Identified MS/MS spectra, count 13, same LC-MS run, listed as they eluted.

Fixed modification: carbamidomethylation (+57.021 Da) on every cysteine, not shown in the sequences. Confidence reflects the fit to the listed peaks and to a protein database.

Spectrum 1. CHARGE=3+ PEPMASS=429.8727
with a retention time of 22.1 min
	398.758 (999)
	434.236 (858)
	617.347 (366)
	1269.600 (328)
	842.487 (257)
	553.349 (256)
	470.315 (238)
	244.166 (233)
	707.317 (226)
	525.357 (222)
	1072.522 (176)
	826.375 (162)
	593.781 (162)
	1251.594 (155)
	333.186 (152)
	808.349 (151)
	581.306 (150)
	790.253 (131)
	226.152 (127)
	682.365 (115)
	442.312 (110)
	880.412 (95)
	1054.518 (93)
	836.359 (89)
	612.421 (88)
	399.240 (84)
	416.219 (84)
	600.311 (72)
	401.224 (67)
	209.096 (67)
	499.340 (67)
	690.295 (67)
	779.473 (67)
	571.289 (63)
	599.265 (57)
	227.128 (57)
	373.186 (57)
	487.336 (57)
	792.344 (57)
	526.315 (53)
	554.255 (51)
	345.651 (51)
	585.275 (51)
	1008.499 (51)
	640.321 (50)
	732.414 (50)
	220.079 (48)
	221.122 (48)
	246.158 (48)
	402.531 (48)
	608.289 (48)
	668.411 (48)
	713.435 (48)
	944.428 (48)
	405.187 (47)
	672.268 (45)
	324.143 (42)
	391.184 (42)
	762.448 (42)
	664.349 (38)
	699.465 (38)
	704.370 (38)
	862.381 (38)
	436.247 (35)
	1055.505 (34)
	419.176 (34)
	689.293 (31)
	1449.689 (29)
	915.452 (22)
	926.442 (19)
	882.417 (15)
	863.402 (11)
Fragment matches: y2+ +AR 246.16, y3+ +S 333.19, y4+ +T 434.24, y5+ +F 581.31, y6+ +T 682.37, y8+ +DM(ox) 944.43, y9+ +K 1072.52, y10++ +N 593.78, y4-H2O+ 416.22, y6-H2O+ 664.35, y9-H2O+ 1054.52, y10-NH3++ 585.28, b6-H2O+ 689.29, b7-H2O+ 836.36, b7-NH3++ 419.18
Ranking:
1. TNKDM(ox)TFTSAR, 99%
Mass error: +2.9 ppm
Backbone bonds with an ion: 8 of 10

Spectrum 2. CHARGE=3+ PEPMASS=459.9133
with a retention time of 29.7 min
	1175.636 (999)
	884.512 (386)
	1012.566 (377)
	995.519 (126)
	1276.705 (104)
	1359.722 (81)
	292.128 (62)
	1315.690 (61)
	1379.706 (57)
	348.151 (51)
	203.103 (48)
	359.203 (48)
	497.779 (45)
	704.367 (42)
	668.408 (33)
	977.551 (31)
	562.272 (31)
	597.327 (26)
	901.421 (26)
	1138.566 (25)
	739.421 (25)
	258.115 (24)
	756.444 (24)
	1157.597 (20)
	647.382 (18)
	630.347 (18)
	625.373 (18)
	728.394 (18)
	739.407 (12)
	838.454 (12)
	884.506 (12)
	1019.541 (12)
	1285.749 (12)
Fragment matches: y3+ +PSR 359.20, y7+ 756.44, y9+ +GA 884.51, y10+ +Q 1012.57, y11+ +Y 1175.64, b2+ +TT 203.10, b10+ 1019.54, y7-NH3+ 739.42, y10-NH3+ 995.52, y10-H2O++ 497.78, y11-H2O+ 1157.60, b3-H2O+ 348.15, int(YQ) 292.13
Ranking:
1. TTYQGAAAVRPSR, 90%
Mass error: +1.5 ppm
Backbone bonds with an ion: 5 of 12
Protein: Nuclear pore complex protein Nup153 (nup153.S, A0A1L8FSD4)
Location: 271-283
Protein's organism: Xenopus laevis

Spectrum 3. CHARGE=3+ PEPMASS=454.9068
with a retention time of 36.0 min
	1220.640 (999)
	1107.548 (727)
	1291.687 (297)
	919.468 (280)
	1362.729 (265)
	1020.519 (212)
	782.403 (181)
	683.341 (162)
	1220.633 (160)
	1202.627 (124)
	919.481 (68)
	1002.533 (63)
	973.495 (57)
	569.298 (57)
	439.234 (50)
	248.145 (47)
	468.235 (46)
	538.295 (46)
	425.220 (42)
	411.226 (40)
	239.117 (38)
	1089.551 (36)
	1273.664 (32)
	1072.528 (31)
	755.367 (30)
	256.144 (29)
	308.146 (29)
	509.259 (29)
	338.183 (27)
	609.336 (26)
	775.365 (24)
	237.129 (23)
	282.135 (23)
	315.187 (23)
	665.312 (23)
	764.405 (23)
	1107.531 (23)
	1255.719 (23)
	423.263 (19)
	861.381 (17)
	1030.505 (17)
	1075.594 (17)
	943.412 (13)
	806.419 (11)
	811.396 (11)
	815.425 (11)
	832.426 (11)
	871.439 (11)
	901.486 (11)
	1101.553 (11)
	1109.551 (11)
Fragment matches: y3+ +YTK 411.23, y5+ +TG 569.30, y6+ +N 683.34, y7+ +V 782.40, y8+ +H 919.47, y9+ +T 1020.52, y10+ +S 1107.55, y11+ +I 1220.63, y7-H2O+ 764.41, y11-H2O+ 1202.63, y12-H2O+ 1273.66, b9-H2O++ 439.23, b10-NH3++ 468.24, int(TH) 239.12, int(THV) 338.18, int(STHV) 425.22
Ranking:
1. AAISTHVNTGYTK, 99%
Mass error: +3.4 ppm
Backbone bonds with an ion: 8 of 12

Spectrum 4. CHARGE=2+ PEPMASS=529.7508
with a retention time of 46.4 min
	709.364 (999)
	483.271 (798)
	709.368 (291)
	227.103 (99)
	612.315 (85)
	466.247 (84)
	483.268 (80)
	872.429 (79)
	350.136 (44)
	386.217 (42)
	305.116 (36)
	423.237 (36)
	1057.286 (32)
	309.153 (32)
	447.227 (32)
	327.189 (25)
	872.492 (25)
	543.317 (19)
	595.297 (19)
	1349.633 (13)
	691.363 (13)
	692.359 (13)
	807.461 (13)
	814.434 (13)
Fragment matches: y3+ +PNR 386.22, y4+ +P 483.27, y5+ +E 612.32, y6+ +P 709.36, y7+ +Y 872.43, b3+ +DAY 350.14, y4-NH3+ 466.25, int(PE) 227.10
Ranking:
1. DAYPEPPNR, 99%
Mass error: +3.9 ppm
Backbone bonds with an ion: 5 of 8
Protein: NADH dehydrogenase [ubiquinone] 1 beta subcomplex subunit 10 (ndufb10.S, Q6GNS8)
Location: 8-16
Protein's organism: Xenopus laevis

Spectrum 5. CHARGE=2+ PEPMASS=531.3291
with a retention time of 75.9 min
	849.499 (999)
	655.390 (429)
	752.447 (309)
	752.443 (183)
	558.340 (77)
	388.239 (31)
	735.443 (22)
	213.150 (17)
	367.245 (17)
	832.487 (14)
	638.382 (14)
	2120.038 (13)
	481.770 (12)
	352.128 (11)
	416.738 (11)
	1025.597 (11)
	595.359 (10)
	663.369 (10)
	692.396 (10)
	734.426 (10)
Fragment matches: y5+ 558.34, y6+ +P 655.39, y7+ +P 752.44, y8+ +P 849.50, y8-NH3++ 416.74
Ranking:
1. VLPPPGLVNR, 90%
Mass error: +4.1 ppm
Backbone bonds with an ion: 4 of 9

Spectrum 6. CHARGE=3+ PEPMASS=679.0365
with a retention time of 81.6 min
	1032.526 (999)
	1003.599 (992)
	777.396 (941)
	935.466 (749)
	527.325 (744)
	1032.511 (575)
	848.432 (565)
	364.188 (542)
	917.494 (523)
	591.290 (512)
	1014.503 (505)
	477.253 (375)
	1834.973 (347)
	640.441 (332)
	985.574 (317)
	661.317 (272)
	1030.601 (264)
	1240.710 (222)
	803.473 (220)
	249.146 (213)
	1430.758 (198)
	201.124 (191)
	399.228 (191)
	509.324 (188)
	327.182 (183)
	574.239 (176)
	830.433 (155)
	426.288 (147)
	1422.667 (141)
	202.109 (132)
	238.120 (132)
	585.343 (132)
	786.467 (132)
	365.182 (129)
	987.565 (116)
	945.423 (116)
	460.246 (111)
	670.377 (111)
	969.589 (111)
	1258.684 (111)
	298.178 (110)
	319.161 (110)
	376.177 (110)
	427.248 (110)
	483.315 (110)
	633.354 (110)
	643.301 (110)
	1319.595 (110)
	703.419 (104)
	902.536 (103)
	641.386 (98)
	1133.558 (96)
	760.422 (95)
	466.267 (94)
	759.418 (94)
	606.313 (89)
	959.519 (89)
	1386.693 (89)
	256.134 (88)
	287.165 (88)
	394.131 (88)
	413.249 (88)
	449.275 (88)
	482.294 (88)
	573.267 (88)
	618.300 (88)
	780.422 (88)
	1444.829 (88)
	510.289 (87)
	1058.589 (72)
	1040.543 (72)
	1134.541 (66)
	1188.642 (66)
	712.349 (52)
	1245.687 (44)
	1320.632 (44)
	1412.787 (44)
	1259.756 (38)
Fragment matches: y5+ 591.29, y7+ +VS 777.40, y8+ +A 848.43, y9+ +S 935.47, y10+ +P 1032.51, y11+ +T 1133.56, y17+ 1834.97, b2+ +SL 201.12, b3+ +Y 364.19, b8+ 902.54, b9+ +T 1003.60, b12+ +PSA 1258.68, b14+ +VS 1444.83, y5-H2O+ 573.27, y10-H2O+ 1014.50, b9-H2O+ 985.57, b11-H2O++ 585.34, b12-H2O+ 1240.71, b13-H2O++ 670.38, int(PSL) 298.18, int(PSLT) 399.23
Ranking:
1. SLYIKPSLTPSAVSNTNSR, 90%
Mass error: +6.4 ppm
Backbone bonds with an ion: 8 of 18

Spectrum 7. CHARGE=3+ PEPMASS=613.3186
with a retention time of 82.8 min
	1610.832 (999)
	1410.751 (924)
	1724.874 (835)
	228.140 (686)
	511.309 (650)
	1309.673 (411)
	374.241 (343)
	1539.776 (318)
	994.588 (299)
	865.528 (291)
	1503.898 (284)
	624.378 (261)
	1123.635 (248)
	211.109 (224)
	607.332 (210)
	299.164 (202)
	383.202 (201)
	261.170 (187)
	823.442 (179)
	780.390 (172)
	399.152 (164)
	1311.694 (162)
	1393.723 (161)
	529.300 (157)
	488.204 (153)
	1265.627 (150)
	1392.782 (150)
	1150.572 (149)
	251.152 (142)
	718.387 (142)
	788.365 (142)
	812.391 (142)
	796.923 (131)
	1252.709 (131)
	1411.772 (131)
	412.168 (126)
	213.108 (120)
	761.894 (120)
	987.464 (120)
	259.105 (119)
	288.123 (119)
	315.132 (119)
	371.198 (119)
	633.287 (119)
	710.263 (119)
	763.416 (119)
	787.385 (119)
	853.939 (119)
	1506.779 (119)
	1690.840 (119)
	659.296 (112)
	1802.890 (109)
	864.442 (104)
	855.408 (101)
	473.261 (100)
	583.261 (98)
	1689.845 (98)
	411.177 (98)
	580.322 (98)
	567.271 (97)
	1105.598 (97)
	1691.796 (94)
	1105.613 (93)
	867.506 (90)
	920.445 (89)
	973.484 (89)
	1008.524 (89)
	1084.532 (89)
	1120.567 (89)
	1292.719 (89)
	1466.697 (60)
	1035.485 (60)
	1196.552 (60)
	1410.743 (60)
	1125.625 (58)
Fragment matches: y3+ +LNK 374.24, y4+ +H 511.31, y5+ +L 624.38, y7+ +LQ 865.53, y8+ +E 994.59, y9+ +E 1123.64, y11+ +GE 1309.67, y12+ +T 1410.74, y13+ +E 1539.78, y14+ +A 1610.83, y15+ +N 1724.87, b15+ 1691.80, y9-H2O+ 1105.60, y12-NH3+ 1393.72, y15-H2O++ 853.94, b2-NH3+ 211.11, b11-H2O+ 1196.55, b14-H2O++ 780.39, int(ETG) 288.12, int(NAE) 315.13
Ranking:
1. INAETGEEELQLHLNK, 99%
Mass error: +6.6 ppm
Backbone bonds with an ion: 12 of 15
Protein: Serine/threonine-protein phosphatase PGAM5, mitochondrial (pgam5, Q5FWM4)
Location: 63-78
Protein's organism: Xenopus laevis

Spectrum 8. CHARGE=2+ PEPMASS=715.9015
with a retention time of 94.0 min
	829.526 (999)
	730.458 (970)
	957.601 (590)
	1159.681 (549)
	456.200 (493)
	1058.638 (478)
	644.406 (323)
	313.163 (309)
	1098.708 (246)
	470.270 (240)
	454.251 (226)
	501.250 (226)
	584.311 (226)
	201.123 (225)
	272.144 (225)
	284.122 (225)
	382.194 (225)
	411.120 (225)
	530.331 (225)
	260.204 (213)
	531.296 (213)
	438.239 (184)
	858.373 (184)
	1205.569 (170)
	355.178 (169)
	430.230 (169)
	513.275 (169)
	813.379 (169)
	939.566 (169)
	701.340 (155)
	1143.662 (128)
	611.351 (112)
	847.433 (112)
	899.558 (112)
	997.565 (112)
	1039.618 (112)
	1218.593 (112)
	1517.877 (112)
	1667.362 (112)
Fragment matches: y2+ +LK 260.20, y5+ +QAA 530.33, y7+ +SL 730.46, y8+ +V 829.53, y9+ +Q 957.60, y10+ +T 1058.64, y11+ +T 1159.68, b7+ 701.34, y9-H2O+ 939.57
Ranking:
1. GDVTTQVSLQAALK, 90%
Mass error: +7.5 ppm
Backbone bonds with an ion: 7 of 13

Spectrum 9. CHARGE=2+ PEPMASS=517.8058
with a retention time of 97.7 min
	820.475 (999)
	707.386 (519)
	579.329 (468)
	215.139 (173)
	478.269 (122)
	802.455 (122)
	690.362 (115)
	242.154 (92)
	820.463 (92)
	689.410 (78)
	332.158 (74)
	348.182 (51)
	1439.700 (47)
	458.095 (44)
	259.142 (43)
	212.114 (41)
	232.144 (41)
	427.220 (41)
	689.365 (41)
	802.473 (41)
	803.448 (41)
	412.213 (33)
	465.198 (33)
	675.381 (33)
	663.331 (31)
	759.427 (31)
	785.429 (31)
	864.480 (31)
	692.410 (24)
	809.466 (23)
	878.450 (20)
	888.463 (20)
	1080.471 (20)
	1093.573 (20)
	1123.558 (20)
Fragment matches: y2+ +GR 232.14, y4+ +FV 478.27, y5+ +T 579.33, y6+ +Q 707.39, y7+ +L 820.46, b2+ +TI 215.14, y6-H2O+ 689.37, y6-NH3+ 690.36, y7-H2O+ 802.46, y7-NH3+ 803.45
Ranking:
1. TILQTFVGR, 99%
Mass error: +4.8 ppm
Backbone bonds with an ion: 5 of 8
Protein: DNA replication complex GINS protein PSF3 (gins3, Q7ZT01)
Location: 131-139
Protein's organism: Xenopus laevis

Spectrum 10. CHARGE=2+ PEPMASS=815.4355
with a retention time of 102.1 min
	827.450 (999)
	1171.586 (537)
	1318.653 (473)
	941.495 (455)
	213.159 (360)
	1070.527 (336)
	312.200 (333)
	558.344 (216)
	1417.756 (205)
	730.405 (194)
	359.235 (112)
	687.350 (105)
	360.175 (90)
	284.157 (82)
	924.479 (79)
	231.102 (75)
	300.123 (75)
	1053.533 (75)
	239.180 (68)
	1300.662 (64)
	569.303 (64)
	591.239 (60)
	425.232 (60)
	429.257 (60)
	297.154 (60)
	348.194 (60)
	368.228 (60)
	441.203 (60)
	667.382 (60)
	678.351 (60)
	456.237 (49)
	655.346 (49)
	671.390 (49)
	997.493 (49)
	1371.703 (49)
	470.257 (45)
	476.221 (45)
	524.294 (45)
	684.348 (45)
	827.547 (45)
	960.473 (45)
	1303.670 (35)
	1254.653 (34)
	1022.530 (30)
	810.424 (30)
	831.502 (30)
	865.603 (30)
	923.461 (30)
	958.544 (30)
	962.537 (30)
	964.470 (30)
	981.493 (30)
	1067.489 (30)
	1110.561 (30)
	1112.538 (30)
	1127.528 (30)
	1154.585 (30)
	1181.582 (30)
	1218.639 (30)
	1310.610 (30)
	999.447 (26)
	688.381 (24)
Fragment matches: y3+ +IAR 359.24, y5+ +AQ 558.34, y7+ +GD 730.41, y8+ +P 827.45, y9+ +N 941.50, y10+ +E 1070.53, y11+ +T 1171.59, y12+ +F 1318.65, b2+ +VL 213.16, y6-H2O+ 655.35, y8-NH3+ 810.42, y9-H2O+ 923.46, y9-NH3+ 924.48, y12-H2O+ 1300.66, b6-H2O+ 671.39, int(TE) 231.10, int(VFT) 348.19
Ranking:
1. VLVFTENPGDAQIAR, 99%
Mass error: +2.6 ppm
Backbone bonds with an ion: 9 of 14
Protein: Large ribosomal subunit protein uL1m (mrpl1.S, Q6DE41)
Location: 167-181
Protein's organism: Xenopus laevis

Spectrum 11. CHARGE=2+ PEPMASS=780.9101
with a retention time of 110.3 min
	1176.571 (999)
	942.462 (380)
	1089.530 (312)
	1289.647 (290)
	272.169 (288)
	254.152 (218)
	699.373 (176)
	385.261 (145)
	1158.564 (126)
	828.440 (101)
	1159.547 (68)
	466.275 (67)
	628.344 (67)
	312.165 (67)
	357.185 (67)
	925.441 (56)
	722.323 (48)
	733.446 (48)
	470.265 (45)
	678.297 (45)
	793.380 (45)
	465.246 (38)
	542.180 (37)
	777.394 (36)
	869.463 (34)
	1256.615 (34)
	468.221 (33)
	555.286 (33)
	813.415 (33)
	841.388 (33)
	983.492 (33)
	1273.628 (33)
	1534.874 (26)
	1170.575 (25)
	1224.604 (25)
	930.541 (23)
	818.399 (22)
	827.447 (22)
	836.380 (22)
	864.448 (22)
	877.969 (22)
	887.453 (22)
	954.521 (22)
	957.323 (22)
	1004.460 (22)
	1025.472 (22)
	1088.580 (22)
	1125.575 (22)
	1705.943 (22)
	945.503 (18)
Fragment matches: y2+ +PR 272.17, y3+ +L 385.26, y5+ +NE 628.34, y6+ +A 699.37, y8+ +NE 942.46, y9+ +F 1089.53, b11+ 1176.57, b12+ +L 1289.65, y8-NH3+ 925.44, b3-H2O+ 254.15, b11-H2O+ 1158.56, b11-NH3+ 1159.55
Ranking:
1. ASIISFNEANELPR, 90%
Mass error: +7.2 ppm
Backbone bonds with an ion: 6 of 13

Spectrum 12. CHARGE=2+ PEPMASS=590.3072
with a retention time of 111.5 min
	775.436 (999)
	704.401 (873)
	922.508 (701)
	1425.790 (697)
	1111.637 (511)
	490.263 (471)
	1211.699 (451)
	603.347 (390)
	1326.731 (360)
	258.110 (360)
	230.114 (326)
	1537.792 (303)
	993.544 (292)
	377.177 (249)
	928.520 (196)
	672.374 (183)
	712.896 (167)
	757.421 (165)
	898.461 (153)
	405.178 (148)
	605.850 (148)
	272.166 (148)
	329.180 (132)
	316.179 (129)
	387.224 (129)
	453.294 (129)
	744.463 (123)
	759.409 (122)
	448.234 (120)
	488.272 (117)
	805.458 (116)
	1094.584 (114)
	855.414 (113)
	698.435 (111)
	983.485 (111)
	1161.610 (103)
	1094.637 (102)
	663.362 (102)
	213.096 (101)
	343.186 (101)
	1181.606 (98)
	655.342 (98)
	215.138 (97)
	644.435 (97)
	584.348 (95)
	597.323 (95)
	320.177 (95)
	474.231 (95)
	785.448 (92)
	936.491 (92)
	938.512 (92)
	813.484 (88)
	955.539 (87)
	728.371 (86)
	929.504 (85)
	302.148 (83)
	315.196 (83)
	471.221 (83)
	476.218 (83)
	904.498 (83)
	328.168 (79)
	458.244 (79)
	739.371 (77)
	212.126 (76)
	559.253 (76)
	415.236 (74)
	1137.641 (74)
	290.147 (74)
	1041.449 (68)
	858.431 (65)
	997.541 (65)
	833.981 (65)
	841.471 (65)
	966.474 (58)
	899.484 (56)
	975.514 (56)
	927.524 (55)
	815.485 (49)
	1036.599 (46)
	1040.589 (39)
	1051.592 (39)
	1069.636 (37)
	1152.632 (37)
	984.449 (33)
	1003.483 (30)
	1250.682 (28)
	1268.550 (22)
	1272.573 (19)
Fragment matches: y2+ +DR 290.15, y3+ +S 377.18, y4+ +I 490.26, y5+ +L 603.35, y6+ +T 704.40, y7+ +A 775.44, y8+ +F 922.51, y9+ +A 993.54, b3+ +DAA 258.11, b4+ +F 405.18, b5+ +A 476.22, y7-H2O+ 757.42, y8-H2O+ 904.50, y9-H2O+ 975.51, y9-H2O++ 488.27, b6-H2O+ 559.25, a3+ 230.11
Ranking:
1. DAAFATLISDR, 99%
Mass error: +5.7 ppm
Backbone bonds with an ion: 8 of 10

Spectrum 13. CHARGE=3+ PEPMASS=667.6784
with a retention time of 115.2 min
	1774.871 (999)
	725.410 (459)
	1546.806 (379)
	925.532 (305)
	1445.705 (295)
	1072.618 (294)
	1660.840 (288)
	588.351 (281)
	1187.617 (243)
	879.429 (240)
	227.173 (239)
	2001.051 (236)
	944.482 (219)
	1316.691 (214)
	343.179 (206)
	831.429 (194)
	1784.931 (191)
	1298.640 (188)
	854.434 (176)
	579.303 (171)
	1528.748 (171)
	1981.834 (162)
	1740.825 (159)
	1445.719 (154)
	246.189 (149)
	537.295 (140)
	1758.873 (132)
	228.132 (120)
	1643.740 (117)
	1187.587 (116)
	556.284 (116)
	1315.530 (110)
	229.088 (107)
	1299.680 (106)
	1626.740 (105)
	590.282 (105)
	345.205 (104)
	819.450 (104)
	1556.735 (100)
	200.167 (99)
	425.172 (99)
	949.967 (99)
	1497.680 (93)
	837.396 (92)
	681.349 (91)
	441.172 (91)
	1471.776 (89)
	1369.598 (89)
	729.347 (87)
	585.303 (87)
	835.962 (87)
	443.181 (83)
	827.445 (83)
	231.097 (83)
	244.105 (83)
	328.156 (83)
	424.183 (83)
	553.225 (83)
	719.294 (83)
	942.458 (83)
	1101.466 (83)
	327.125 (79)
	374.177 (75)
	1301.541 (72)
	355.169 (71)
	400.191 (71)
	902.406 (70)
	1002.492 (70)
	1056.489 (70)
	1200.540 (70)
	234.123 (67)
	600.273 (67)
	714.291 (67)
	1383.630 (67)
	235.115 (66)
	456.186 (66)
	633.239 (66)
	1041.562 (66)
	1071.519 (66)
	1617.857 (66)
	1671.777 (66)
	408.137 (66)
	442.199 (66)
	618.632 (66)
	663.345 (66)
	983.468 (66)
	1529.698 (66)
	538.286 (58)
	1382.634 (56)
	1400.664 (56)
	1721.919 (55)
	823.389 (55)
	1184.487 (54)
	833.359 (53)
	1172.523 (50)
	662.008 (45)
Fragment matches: y5+ 588.35, y6+ +H 725.41, y8+ +SL 925.53, y10+ +DF 1187.62, y12+ +EE 1445.71, y15+ +NNT 1774.87, y16++ +L 944.48, b2+ +LL 227.17, y10-H2O++ 585.30, y11-H2O+ 1298.64, y13-H2O+ 1528.75, y13-NH3+ 1529.70, y14-NH3+ 1643.74, parent-NH3+++ 662.01, int(GWV) 343.18
Ranking:
1. LLNNTEEDFSLHGWVVK, 90%
Mass error: +6.5 ppm
Backbone bonds with an ion: 7 of 16

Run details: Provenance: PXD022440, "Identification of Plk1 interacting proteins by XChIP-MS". The sample was obtained from Xenopus laevis. Conditions of this sample: material: chromatin immunoprecipitate from sperm nuclei replicated in egg extract; extract: formaldehyde cross-linked chromatin immunoprecipitation, in-gel tryptic digest. The protease used was trypsin. These spectra were measured on TripleTOF 4600.